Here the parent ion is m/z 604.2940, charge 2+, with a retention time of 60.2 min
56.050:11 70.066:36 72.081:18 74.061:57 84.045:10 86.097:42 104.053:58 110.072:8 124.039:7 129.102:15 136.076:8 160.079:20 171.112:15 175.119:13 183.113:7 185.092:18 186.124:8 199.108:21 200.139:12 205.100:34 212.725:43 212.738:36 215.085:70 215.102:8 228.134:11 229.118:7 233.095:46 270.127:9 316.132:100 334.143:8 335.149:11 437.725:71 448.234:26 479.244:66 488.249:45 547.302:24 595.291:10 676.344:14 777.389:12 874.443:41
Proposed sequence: MTTPTEVLC(+57.02)R 99%
Calculated monoisotopic mass: 1206.5737 Da; Intensity explained: 79%; Source protein: non-specific serine/threonine protein kinase (CNAG_07427, J9VN06); Residues: 236-245
Ions assigned:
ion	m/z
imm P	70.066
imm V	72.081
imm T	74.061
imm E-H2O	84.045
imm L/I	86.097
imm M	104.053
internal-TP-CO	171.112
y1+	175.119
internal-TP	199.108
a2+	205.100
b2-H2O+	215.085
internal-EV	229.118
b2+	233.095
b3-H2O+	316.132
b3+	334.143
y2+	335.149
y7++	437.725
y3+	448.234
y8-H2O++	479.244
y8++	488.249
y4+	547.302
prec-H2O++	595.291
y5+	676.344
y6+	777.389
y7+	874.443

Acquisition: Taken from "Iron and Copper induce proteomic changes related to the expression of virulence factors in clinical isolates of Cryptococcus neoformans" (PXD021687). The sample under study is from Cryptococcus neoformans VNI. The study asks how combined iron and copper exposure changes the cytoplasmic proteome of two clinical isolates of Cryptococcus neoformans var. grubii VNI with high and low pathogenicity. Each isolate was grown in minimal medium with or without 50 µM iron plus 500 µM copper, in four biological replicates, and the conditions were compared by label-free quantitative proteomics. Conditions of this sample: strain: clinical isolate 2807 (VNI); material: cytoplasmic protein extract of yeast cells; medium: minimal medium. Digestion protease: trypsin. What were the spectra measured on? Q Exactive HF.